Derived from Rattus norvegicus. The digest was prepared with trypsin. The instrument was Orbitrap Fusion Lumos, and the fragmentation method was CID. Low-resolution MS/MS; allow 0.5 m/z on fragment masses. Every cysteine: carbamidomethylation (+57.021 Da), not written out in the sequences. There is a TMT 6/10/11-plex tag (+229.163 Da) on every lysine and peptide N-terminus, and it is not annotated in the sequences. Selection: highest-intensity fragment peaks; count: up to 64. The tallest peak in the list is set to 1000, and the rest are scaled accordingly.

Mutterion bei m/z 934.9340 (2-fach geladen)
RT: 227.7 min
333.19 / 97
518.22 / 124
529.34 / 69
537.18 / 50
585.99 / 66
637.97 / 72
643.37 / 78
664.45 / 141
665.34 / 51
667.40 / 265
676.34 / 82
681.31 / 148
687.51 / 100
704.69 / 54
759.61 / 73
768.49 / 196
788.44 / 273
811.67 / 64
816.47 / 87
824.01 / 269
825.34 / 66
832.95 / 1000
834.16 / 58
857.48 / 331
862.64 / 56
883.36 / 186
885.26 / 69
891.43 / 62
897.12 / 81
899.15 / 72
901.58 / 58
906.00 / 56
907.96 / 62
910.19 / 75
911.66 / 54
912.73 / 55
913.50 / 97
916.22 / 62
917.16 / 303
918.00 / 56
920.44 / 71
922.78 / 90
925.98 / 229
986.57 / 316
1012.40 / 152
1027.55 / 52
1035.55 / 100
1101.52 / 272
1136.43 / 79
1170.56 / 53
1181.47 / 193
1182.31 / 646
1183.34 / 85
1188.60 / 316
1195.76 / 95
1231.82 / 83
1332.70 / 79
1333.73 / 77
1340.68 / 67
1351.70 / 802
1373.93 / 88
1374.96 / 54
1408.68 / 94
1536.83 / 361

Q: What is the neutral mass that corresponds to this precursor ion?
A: Taking the proton mass 1.00728 off the m/z and then multiplying by 2 gives 1867.853 Da.

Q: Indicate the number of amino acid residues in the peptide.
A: 13 residues long.

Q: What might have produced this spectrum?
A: {"WINDVEDSYGQQW": "99%"}

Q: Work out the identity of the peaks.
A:
| m/z | ion |
|---|---|
| 333.19 | y2 |
| 518.22 | y4 |
| 681.31 | y5 |
| 768.49 | y6 |
| 883.36 | y7 |
| 1012.40 | y8 |
| 1340.68 | y11 |
| 529.34 | b2 |
| 643.37 | b3 |
| 857.48 | b5 |
| 986.57 | b6 |
| 1101.52 | b7 |
| 1188.60 | b8 |
| 1351.70 | b9 |
| 1408.68 | b10 |
| 1536.83 | b11 |
| 1170.56 | b8-H2O |
| 925.98 | parent-H2O^2 |